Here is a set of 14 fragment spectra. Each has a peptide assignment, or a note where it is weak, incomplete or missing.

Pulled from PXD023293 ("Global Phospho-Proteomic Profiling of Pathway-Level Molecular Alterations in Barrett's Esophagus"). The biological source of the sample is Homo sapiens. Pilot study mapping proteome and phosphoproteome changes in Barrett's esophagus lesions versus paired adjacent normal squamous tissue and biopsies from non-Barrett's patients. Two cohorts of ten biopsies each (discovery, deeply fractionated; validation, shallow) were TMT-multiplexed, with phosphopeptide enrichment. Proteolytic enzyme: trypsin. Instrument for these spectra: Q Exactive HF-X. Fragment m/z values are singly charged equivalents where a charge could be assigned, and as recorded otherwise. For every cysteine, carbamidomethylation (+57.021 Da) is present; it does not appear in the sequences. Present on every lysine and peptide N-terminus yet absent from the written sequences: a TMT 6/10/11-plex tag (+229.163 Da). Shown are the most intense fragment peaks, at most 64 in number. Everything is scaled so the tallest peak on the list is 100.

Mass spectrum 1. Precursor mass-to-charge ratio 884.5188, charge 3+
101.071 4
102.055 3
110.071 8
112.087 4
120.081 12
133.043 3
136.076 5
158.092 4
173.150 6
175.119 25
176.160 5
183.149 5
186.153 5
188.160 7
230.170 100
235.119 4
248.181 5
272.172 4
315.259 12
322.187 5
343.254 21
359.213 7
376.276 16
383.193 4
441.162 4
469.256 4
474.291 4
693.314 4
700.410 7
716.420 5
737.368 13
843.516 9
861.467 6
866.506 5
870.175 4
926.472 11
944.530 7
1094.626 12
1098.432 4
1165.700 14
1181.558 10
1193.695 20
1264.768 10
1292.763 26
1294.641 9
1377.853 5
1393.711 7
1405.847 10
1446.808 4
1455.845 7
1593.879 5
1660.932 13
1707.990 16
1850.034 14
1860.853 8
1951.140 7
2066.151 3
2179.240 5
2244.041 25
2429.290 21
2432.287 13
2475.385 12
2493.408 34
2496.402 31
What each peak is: Q immonium (101.07), E immonium (102.06), R-NH3 immonium (112.09), F immonium (120.08), y1-NH3 (158.09), y1 (175.12), cleaved tag (230.17), b1 (359.21), b4 (700.41), y10 (1446.81), y11 (1593.88), y12 (1951.14), y13 (2066.15), y14 (2179.24)
Rank 1: EILDKFTEEVVKQTQR at M+1
Est. probability: 90%

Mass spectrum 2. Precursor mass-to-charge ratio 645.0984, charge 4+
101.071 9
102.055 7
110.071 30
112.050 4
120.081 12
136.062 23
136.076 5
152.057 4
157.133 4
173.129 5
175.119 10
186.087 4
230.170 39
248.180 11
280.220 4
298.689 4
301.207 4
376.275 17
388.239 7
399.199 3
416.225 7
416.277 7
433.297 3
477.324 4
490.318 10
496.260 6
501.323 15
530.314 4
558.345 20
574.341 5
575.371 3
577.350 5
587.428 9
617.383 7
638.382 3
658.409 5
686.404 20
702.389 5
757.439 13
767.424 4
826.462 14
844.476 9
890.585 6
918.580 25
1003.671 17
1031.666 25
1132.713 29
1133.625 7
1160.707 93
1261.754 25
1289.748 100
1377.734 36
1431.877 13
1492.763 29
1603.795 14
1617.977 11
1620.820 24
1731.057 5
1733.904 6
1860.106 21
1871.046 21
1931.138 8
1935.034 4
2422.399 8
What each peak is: Q immonium (101.07), y1 (175.12), cleaved tag (230.17), b1 (301.21), b2 (388.24), y4-NH3 (399.20), y4 (416.23), b3 (501.32), N(deam)GK internal (530.31), b4 (558.35), a5 (658.41), b5 (686.40), b6 (757.44), b7-H2O (826.46), b7 (844.48), y11 (1377.73), y12 (1492.76), y13-NH3 (1603.80), y13 (1620.82), y14 (1733.90)
Rank 1: ASLGQASIQN(deam)GKDSLTMPGSR
Est. probability: 95%

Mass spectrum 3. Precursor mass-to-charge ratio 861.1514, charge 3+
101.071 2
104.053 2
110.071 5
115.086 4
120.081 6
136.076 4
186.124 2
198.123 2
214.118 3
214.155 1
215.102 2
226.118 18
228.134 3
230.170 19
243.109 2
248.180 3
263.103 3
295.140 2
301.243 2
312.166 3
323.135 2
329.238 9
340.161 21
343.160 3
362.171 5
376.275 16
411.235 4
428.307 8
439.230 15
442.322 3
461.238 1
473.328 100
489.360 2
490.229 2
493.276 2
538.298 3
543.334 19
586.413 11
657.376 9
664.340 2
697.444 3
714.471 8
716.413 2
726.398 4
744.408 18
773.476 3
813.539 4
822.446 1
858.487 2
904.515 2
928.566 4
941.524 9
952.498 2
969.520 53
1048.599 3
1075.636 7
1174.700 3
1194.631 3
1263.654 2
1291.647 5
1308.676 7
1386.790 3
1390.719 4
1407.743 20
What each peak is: Q immonium (101.07), F immonium (120.08), NV-CO internal (186.12), PQ-CO internal (198.12), NV internal (214.12), VN(deam) internal (215.10), PQ internal (226.12), VQ internal (228.13), cleaved tag (230.17), QN internal (243.11), FD internal (263.10), a1 (301.24), b1 (329.24), PQN internal (340.16), DVQ internal (343.16), VFD internal (362.17), y1 (376.28), b2 (428.31), PQNV internal (439.23), VVFD internal (461.24), y2 (473.33), FDVQ internal (490.23), PQNVV internal (538.30), b3 (543.33), y3 (586.41), b4 (657.38), PQPQNV internal (664.34), y4-NH3 (697.44), y4 (714.47), a5 (716.41), b5-H2O (726.40), b5 (744.41), y5 (813.54), y6 (928.57), a7 (941.52), b7-NH3 (952.50), b7 (969.52), y7 (1075.64), y8 (1174.70), b9 (1194.63), b10-NH3 (1291.65), b10 (1308.68), b11-NH3 (1390.72), b11 (1407.74)
Rank 1: VVN(deam)NSPQPQNVVFDVQIPK
Est. probability: 98%

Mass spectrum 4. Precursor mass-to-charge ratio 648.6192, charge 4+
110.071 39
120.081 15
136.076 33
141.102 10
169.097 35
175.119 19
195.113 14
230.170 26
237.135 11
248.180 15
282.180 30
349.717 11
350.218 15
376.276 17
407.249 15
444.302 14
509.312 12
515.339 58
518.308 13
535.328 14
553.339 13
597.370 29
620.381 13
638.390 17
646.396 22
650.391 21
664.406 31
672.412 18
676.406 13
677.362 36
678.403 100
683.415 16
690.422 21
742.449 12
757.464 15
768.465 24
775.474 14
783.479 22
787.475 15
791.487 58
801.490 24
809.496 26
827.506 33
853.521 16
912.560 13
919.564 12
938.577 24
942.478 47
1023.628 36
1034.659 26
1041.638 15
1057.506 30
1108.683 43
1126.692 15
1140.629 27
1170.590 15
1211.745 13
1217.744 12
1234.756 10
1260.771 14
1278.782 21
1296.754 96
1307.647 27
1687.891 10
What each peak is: H immonium (110.07), Y immonium (136.08), y1 (175.12), cleaved tag (230.17), LPA internal (282.18), IVH internal (350.22), b2 (444.30), b3 (515.34), PAIVH internal (518.31), y5 (677.36), b4 (678.40), b5 (791.49), y7 (942.48), y8 (1057.51), y9 (1170.59), y10 (1307.65), y14 (1687.89)
Rank 1: TLAYLLPAIVHIN(deam)HQPYLER
Est. probability: 99%

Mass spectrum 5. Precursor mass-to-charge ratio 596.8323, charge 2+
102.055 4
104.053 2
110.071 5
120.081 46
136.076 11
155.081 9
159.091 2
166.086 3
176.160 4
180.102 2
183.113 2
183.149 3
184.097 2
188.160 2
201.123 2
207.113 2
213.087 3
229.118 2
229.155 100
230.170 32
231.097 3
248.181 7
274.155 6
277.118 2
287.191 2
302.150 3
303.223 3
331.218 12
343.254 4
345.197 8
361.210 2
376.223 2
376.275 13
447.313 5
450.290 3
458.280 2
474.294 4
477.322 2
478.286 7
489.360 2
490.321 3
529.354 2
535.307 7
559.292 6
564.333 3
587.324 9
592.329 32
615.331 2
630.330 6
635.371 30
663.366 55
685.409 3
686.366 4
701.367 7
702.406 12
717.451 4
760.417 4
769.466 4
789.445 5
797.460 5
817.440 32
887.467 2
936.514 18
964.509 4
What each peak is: F immonium (120.08), PG internal (155.08), y2 (229.16), cleaved tag (230.17), PGF internal (302.15), a1 (303.22), b1 (331.22), y3 (376.22), a2 (450.29), b2 (478.29), b3 (535.31), a4 (564.33), b4 (592.33), a5 (635.37), b5 (663.37), b6 (760.42), a7 (789.45), b7 (817.44), a8 (936.51), b8 (964.51)
Rank 1: TFGGAPGFPL
Est. probability: 99%

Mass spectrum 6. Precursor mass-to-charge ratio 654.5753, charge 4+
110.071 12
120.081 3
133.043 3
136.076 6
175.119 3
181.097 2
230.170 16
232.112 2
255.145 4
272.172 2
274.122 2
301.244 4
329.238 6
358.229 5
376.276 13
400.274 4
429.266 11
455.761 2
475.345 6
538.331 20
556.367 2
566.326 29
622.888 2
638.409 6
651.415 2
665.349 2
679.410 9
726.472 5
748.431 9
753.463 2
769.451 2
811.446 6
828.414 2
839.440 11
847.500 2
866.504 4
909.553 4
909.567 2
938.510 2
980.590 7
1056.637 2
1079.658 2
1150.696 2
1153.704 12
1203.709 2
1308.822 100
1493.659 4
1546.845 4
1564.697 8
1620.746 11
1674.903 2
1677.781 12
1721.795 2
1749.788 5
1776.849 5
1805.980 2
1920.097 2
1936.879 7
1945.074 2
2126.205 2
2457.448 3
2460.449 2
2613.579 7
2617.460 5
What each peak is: H immonium (110.07), C(cam) immonium (133.04), Y immonium (136.08), cleaved tag (230.17), LC internal (274.12), b1 (358.23), y1 (376.28), b2 (429.27), y2 (475.35), a3 (538.33), b3 (566.33), y3 (638.41), a4 (651.42), b4 (679.41), y4 (769.45), a5 (811.45), b5 (839.44), y5 (866.50), b6 (938.51), y10 (1493.66), y11 (1564.70), b12 (1620.75), y12 (1677.78), a13 (1721.80), b13 (1749.79), y13 (1776.85), y14 (1936.88)
Rank 1: QAHLCVLASNCDEPMYVK with a sodium ion in place of a proton (+21.982 Da); the site is not settled
Est. probability: 90%

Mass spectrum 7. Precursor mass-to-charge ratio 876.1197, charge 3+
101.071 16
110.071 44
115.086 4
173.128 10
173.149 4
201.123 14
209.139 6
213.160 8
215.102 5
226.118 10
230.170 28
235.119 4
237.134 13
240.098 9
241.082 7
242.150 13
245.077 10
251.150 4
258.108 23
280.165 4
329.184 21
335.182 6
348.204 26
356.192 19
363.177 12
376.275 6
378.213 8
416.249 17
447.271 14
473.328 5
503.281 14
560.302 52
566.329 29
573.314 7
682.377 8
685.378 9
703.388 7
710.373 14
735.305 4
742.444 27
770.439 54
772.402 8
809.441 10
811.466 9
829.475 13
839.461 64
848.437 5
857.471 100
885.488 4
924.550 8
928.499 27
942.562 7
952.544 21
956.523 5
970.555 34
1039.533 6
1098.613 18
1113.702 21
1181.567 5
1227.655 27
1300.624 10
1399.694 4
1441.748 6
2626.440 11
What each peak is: Q immonium (101.07), H immonium (110.07), y2-H2O (201.12), HV-CO internal (209.14), VD internal (215.10), QP internal (226.12), cleaved tag (230.17), HP internal (235.12), HV internal (237.13), QE-H2O internal (240.10), LQ internal (242.15), DE internal (245.08), LH internal (251.15), QE internal (258.11), SLQ internal (329.18), HPL internal (348.20), y3 (356.19), PQH internal (363.18), b1 (416.25), PLHV internal (447.27), b2 (503.28), b3 (560.30), y5 (566.33), PQHPL internal (573.31), y6-H2O (685.38), y6 (703.39), PQHPLH internal (710.37), a5 (742.44), b5 (770.44), a6 (829.48), b6-H2O (839.46), b6 (857.47), y8 (928.50), a7 (942.56), b7-H2O (952.54), b7 (970.56), y9-NH3 (1039.53), b8 (1098.61), b9 (1227.66), y11 (1300.62), y12 (1399.69), b11 (1441.75)
Rank 1: WSGPLSLQEVDEQPQHPLHVT
Est. probability: 99%

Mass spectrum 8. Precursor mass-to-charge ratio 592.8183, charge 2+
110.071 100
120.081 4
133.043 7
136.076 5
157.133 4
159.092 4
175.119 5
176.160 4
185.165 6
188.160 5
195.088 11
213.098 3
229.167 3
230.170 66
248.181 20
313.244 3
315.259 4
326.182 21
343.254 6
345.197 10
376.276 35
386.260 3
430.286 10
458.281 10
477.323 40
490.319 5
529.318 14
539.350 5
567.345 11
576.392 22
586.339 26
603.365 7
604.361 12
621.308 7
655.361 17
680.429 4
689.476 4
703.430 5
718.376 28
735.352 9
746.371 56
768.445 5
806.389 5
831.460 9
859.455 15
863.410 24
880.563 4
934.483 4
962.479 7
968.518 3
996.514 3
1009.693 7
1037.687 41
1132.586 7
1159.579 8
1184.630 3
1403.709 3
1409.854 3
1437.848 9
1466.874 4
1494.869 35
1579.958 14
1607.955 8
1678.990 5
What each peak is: H immonium (110.07), C(cam) immonium (133.04), cleaved tag (230.17), y3 (326.18), b1 (345.20), a2 (430.29), b2 (458.28), b3 (529.32), b4 (586.34), a5 (718.38), b5 (746.37), a6 (831.46), b6 (859.46), a7 (968.52), b7 (996.51), parent (1184.63)
Rank 1: DLAGCIHGL
Est. probability: 99%

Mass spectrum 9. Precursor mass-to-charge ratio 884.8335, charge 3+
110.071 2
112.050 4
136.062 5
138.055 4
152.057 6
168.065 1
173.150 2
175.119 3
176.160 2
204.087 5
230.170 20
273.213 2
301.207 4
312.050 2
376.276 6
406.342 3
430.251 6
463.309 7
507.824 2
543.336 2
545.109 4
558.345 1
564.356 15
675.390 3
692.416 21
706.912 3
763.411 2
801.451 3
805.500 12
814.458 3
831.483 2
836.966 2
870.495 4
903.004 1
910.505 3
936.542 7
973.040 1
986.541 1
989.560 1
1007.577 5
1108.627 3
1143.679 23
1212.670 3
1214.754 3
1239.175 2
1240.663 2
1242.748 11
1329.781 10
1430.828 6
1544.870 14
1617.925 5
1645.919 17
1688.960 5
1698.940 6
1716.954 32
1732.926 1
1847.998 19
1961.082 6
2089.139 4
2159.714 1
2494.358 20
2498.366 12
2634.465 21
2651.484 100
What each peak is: cleaved tag (230.17), a1 (273.21), b1 (301.21), y1 (376.28), b2 (430.25), y2 (463.31), b5(2+) (507.82), b3 (543.34), y3 (564.36), y4-NH3 (675.39), y4 (692.42), b9-H2O(2+) (706.91), y5 (805.50), b11-H2O(2+) (814.46), y6 (936.54), y7-H2O (989.56), y7 (1007.58), y8 (1108.63), b6 (1143.68), a7 (1214.75), b7 (1242.75), b8 (1329.78), b9 (1430.83), b10 (1544.87), a11 (1617.93), b11 (1645.92), a12 (1688.96), b12-H2O (1698.94), b12 (1716.95), b13 (1848.00), b14 (1961.08), b15 (2089.14)
Rank 1: AELNKEVSTNTAMIQTSK
Est. probability: 99%

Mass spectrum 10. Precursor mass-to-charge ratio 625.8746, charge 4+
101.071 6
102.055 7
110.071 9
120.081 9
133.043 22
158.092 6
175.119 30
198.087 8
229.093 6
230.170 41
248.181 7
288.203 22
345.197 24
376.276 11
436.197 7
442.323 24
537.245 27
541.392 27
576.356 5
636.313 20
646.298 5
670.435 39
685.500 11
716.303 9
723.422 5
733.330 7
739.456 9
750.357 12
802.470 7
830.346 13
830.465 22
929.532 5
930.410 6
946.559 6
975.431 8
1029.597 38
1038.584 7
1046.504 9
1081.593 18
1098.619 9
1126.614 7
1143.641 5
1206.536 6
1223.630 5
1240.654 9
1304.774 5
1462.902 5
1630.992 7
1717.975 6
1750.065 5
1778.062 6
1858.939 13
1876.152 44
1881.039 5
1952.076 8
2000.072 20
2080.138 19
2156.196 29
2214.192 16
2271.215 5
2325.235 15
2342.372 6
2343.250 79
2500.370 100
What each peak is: E immonium (102.06), F immonium (120.08), C(cam) immonium (133.04), cleaved tag (230.17), y1 (376.28), y3 (576.36), y4 (723.42), y7 (1038.58), b7 (1462.90), b9 (1630.99), a10 (1750.07), b10 (1778.06)
Rank 1: VKCATSKPAFFAEK
Est. probability: 65%
Other possibilities: none of these (confidence 35%)

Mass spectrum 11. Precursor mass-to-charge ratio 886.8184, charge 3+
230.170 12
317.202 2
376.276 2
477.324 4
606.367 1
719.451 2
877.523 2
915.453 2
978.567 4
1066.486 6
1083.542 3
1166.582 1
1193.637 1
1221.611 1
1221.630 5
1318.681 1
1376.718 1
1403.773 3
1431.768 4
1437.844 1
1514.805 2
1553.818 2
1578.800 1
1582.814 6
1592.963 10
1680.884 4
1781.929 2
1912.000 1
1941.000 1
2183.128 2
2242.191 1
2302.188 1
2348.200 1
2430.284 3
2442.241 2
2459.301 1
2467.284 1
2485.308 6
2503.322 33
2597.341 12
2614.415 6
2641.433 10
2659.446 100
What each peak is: cleaved tag (230.17), b1 (317.20), y1 (376.28), y2 (477.32), y3 (606.37), y4 (719.45), y6 (877.52), y7 (978.57), b9 (1066.49), y11 (1592.96), b13 (1680.88), b14 (1781.93)
Rank 1: STSGSSNTDTGKVTGTLETK
Est. probability: 90%

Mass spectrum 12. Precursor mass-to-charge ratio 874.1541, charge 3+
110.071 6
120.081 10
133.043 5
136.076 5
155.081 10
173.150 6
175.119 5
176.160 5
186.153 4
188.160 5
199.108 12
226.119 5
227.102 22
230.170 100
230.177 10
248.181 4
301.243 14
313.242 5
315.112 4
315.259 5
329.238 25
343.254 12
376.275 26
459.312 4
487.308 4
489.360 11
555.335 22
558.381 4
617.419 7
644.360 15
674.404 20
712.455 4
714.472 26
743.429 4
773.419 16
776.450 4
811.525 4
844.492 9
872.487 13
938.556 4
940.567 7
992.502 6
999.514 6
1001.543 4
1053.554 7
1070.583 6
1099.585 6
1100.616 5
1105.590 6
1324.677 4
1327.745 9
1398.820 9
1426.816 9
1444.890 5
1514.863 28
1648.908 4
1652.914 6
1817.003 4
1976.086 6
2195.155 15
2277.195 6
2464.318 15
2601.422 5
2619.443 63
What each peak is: C(cam) immonium (133.04), cleaved tag (230.17), a1 (315.26), b1 (343.25), y1 (376.28), b3 (644.36), y5 (674.40), b4 (743.43), y8 (992.50), y9 (1105.59), b9 (1514.86), y12 (1648.91), y15 (1976.09), y17 (2277.20), parent (2619.44)
Rank 1: IWDVVEKADIGCTPGSGK at M+1
Est. probability: 90%

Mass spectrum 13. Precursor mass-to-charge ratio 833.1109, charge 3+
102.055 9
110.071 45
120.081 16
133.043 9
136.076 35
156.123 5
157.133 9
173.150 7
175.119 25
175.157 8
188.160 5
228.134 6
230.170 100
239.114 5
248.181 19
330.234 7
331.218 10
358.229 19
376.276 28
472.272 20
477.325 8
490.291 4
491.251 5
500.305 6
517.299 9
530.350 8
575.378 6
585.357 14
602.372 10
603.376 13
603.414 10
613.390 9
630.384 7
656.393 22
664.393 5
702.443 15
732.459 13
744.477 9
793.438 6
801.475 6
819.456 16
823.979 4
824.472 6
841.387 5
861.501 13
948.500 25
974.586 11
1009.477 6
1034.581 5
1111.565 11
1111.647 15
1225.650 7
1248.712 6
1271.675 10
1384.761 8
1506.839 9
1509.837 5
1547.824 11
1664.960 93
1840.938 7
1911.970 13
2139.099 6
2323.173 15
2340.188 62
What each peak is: E immonium (102.06), H immonium (110.07), C(cam) immonium (133.04), Y immonium (136.08), y1 (175.12), cleaved tag (230.17), a1 (330.23), b1 (358.23), b2 (472.27), b3 (585.36), y3 (603.41), b4 (656.39), y4 (732.46), b5 (819.46), y5 (861.50), b6 (948.50), y6 (974.59), b7 (1111.57), y7 (1111.65), y8 (1271.68), y9 (1384.76), y10 (1547.82)
Rank 1: QNIAYEYLCHLEEAKR at M+2
Est. probability: 99%

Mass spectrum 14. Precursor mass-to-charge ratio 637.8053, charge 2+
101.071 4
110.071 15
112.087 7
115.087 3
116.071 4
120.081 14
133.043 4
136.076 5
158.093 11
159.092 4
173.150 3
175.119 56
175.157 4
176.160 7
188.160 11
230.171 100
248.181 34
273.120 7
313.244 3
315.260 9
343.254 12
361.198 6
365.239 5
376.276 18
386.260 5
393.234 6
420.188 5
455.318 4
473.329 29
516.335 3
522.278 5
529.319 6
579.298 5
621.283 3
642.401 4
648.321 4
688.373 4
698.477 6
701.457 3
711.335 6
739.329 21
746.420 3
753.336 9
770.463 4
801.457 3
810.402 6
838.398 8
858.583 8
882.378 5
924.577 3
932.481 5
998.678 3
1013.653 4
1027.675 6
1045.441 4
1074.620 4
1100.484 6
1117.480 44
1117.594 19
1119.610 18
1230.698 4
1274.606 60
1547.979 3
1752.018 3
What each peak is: R-NH3 immonium (112.09), F immonium (120.08), C(cam) immonium (133.04), Y immonium (136.08), y1-NH3 (158.09), y1 (175.12), cleaved tag (230.17), y2-NH3 (273.12), a1 (365.24), b1 (393.23), y3-NH3 (420.19), b2 (522.28), b3 (579.30), a4 (711.34), b4 (739.33), y6 (753.34), a5 (810.40), b5 (838.40), y7 (882.38), b7 (1100.48), parent (1274.61)
Rank 1: YEGCVFDR
Est. probability: 99%